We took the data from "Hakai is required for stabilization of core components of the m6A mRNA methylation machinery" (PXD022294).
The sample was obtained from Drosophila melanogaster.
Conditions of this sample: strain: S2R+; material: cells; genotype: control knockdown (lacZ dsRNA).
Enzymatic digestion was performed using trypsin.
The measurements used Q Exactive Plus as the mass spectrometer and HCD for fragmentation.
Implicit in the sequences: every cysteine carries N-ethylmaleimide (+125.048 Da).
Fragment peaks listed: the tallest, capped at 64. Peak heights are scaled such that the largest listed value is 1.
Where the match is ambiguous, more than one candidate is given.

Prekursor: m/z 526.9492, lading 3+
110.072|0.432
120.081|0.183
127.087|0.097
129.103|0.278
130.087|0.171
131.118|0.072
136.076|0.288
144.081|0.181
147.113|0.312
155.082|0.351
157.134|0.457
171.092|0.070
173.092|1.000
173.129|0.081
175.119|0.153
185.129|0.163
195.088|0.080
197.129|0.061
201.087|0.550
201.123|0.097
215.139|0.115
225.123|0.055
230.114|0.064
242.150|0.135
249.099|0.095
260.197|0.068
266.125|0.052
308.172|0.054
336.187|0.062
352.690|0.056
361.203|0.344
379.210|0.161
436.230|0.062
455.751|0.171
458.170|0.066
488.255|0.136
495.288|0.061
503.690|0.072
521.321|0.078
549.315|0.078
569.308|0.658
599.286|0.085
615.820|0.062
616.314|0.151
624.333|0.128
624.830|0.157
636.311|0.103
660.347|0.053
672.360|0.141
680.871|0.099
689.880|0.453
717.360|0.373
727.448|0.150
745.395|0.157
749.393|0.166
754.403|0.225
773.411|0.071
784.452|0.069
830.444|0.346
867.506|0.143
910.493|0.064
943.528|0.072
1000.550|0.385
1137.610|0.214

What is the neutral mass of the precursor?
1577.826 Da = 3 × (m/z − 1.00728).

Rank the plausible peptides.
AELQHGILTQCIK
Est. probability: 99%

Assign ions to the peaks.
[(147.11, "y1+"), (260.20, "y2+"), (488.26, "y3+"), (616.31, "y4+"), (717.36, "y5+"), (830.44, "y6+"), (943.53, "y7+"), (1000.55, "y8+"), (1137.61, "y9+"), (569.31, "y9++"), (689.88, "y11++"), (754.40, "y12++"), (201.09, "b2+"), (636.31, "b6+"), (749.39, "b7+"), (129.10, "y1-H2O+"), (130.09, "y1-NH3+"), (599.29, "y4-NH3+"), (624.33, "y10-H2O++"), (624.83, "y10-NH3++"), (680.87, "y11-H2O++"), (745.40, "y12-H2O++"), (173.09, "a2+"), (195.09, "internal HG"), (197.13, "internal LT-H2O"), (215.14, "internal LT"), (230.11, "internal TQ"), (242.15, "internal LQ"), (266.13, "internal QH"), (308.17, "internal HGI"), (379.21, "internal LQH"), (436.23, "internal LQHG"), (458.17, "internal TQC"), (110.07, "Imm-H")]

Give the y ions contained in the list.
y1, y2, y3, y4, y5, y6, y7, y8, y9, y11 and y12.

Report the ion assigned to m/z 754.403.
The peak at m/z 754.403 is the ion y12++, which here means the last 12 residues (ELQHGILTQCIK), charge 2+.

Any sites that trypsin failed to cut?
It has none.